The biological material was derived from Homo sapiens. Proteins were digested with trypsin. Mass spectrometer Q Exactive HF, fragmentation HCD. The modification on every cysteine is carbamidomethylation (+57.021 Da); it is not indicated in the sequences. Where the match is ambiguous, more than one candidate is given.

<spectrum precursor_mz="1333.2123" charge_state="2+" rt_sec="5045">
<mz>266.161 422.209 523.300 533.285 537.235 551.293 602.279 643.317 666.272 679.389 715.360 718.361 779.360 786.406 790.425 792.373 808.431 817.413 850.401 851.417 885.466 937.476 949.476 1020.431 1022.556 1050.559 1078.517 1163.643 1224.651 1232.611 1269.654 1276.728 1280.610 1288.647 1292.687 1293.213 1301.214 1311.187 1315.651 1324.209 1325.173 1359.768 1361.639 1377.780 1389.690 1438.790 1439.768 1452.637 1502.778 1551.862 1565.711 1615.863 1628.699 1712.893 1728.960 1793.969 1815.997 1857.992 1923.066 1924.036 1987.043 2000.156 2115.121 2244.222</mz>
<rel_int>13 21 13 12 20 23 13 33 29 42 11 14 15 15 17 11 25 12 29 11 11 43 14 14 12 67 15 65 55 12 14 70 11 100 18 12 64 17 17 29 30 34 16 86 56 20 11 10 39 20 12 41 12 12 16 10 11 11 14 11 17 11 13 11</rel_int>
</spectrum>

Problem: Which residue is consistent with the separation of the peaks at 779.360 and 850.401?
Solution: The spacing comes out at 71.041. That corresponds to alanine (A), residue mass 71.037.

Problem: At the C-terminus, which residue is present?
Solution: Lysine, symbol K.

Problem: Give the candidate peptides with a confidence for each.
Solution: VNVTHKEEIILTPIEVAIEDM(+15.99)QK, almost certain, 99%

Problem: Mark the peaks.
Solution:
internal-HK: 266.16
y3: 422.21
a5: 523.30
b5-H2O: 533.29
y4: 537.24
b5: 551.29
y5-CH4SO: 602.28
y5: 666.27
b6: 679.39
y6-CH4SO: 715.36
y6: 779.36
y7-CH4SO: 786.41
b7-H2O: 790.43
b7: 808.43
y7: 850.40
y8-CH4SO: 885.47
b8: 937.48
y8: 949.48
b9: 1050.56
y9: 1078.52
b10: 1163.64
y11-CH4SO: 1224.65
b11: 1276.73
y11: 1288.65
prec-CH4SO++: 1301.21
prec-H2O++: 1324.21
b12-H2O: 1359.77
b12: 1377.78
y12: 1389.69
y13-CH4SO: 1438.79
y13: 1502.78
y14-CH4SO: 1551.86
y14: 1615.86
y15: 1728.96
b16: 1816.00
y16: 1857.99
y17: 1987.04
b18: 2000.16
y18: 2115.12
b20: 2244.22

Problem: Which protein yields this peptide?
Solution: Dedicator of cytokinesis protein 7 (DOCK7, Q96N67), residues 1980 to 2002.

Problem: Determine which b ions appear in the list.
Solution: b5, b6, b7, b8, b9, b10, b11, b12, b16, b18 and b20.